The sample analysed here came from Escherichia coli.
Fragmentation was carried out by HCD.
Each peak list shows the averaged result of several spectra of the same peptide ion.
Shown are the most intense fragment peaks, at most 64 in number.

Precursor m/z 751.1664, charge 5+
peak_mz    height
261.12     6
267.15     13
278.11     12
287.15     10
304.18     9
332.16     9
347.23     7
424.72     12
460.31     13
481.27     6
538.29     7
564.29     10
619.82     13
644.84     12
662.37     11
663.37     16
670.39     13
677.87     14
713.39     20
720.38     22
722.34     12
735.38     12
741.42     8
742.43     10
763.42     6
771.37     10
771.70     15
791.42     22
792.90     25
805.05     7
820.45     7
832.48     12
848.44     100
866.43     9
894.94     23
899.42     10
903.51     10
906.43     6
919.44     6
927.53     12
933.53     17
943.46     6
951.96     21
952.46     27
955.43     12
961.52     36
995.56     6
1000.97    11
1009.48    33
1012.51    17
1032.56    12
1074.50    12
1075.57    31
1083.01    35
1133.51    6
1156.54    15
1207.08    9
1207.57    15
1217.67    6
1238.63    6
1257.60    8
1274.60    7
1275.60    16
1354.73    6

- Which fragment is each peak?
    347.23 y3
  460.31 y4
  662.37 y6
  832.48 y8
  903.51 y9
  1032.56 y10
  1217.67 y12
  1354.73 y13
  677.87 y13++
  735.38 y14++
  792.90 y15++
  866.43 y16++
  894.94 y17++
  951.96 y18++
  1009.48 y19++
  1083.01 y20++
  722.34 y20+++
  1156.54 y21++
  771.37 y21+++
  1207.08 y22++
  805.05 y22+++
  1257.60 y23++
  304.18 b2
  564.29 b4
  663.37 b5
  720.38 b6
  791.42 b7
  848.44 b8
  424.72 b8++
  961.52 b9
  481.27 b9++
  1075.57 b10
  538.29 b10++
  1238.63 b11
  619.82 b11++
  943.46 y18-NH3++
  1000.97 y19-NH3++
  1074.50 y20-NH3++
  287.15 b2-NH3
  1133.51 b20-NH3++
  763.42 a7
  820.45 a8
  933.53 a9
  261.12 internal PY
  278.11 internal NY
  771.70 y21+++ isotope
  952.46 y18++ isotope
  1207.57 y22++ isotope

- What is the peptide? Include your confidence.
  FRPYVGAGINYTTFFDNGFN(deam)DHGKEAGLSDLSLK
Certainty: highly likely
Competing matches: FRPYVGAGINYTTFFDN(deam)GFNDHGKEAGLSDLSLK (less likely)
The peaks do not settle the modification site.

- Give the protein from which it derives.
  Outer membrane protein W (ompW, P0A915), residues 117 to 150.